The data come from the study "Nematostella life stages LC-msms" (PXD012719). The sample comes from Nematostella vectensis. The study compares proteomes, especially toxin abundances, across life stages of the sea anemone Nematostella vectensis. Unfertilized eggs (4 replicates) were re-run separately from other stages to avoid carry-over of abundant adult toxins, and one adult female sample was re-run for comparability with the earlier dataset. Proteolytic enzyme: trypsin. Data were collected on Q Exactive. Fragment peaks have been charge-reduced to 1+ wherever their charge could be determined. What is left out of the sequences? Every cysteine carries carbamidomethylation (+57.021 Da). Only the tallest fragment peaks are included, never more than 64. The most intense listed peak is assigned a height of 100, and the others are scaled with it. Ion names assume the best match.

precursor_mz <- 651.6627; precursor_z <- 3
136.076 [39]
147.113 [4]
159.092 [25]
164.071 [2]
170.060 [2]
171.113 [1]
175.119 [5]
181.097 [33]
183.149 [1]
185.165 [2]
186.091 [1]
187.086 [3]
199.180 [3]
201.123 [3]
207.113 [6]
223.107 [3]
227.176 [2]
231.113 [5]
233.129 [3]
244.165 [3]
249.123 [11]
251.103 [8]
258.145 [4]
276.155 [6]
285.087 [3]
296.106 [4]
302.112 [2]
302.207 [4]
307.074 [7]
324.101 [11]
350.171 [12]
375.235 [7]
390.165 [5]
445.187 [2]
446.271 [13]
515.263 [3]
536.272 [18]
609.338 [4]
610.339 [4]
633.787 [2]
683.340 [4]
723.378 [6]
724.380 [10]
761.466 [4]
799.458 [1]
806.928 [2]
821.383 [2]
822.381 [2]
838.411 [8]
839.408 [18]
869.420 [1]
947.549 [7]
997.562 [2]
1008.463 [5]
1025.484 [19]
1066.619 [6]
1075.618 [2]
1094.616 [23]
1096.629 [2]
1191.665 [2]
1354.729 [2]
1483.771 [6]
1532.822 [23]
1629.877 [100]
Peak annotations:
136.076 → Y immonium
147.113 → y1
159.092 → W immonium
199.180 → internal-II-CO
227.176 → internal-II
258.145 → y2-H2O
276.155 → y2
296.106 → a2
324.101 → b2
390.165 → internal-PYE
536.272 → y4
683.340 → y5
806.928 → y13-NH3++
839.408 → b13++
869.420 → y6
1532.822 → y12
1629.877 → y13
Proposed peptide: YCPPSRPIIWFPYEK
Assignment confidence: 0.99
Not ruled out: none in contention
Modified residues: only the fixed ones
Theoretical neutral mass: 1951.9655 Da
Error: +0.4 ppm
Bonds covered: 7 of 14
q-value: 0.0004
From protein: Uncharacterized protein (NEMVEDRAFT_v1g241557, A7RYG4)
Residues: 601-615
Observed mass: 1951.966 Da
Stretches of unproven order: Y1-C2, P4-I9, P12-Y13